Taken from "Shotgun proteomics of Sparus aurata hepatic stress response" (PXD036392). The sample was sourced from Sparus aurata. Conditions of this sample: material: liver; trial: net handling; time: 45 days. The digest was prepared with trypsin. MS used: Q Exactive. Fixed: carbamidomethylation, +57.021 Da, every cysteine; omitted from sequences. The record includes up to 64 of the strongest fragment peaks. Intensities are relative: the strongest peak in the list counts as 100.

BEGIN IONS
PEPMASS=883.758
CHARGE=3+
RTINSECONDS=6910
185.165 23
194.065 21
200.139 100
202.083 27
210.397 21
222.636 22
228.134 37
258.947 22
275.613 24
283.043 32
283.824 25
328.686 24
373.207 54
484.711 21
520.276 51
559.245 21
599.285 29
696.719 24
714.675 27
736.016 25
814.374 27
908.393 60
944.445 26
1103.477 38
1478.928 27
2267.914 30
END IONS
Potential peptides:
  NIADDYIHVSATLNTISADDSTANK (0.60)
Precursor neutral mass: 2648.252 Da
Explained peaks:
200.139,a2
228.134,b2
373.207,SATL internal
520.276,y5
908.393,y9